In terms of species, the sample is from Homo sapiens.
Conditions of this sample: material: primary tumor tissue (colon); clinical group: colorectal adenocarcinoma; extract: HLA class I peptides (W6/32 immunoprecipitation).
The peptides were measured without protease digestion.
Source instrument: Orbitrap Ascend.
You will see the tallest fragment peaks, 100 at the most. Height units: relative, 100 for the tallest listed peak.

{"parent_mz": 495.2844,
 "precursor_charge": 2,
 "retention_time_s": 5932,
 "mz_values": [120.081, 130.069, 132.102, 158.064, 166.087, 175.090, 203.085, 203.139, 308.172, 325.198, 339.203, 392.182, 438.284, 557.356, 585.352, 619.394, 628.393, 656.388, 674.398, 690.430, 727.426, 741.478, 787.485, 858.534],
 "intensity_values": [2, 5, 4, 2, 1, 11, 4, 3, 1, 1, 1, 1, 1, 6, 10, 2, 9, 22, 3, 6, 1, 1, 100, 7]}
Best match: MAPARLFAL, probability 99%
Mods: none | Chemical formula: C46H76N12O10S | Theoretical neutral mass: 988.5528 Da | Error: +1.5 ppm | Matched intensity: 82% | Backbone bonds with an ion: 5 of 8 | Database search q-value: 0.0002 | Protein: Syndecan-4 (SDC4, P31431) | Residues: 1-9 | Protein's organism: Homo sapiens | Measured neutral mass: 988.554 Da
Ion assignments: {"Imm-F": 120.08, "y1": 132.10, "a2": 175.09, "b2": 203.09, "y2": 203.14, "PAR internal": 325.20, "PARL internal": 438.28, "PARLF internal": 585.35, "y5": 619.39, "PARLFA internal": 656.39, "y6": 690.43, "y7": 787.49}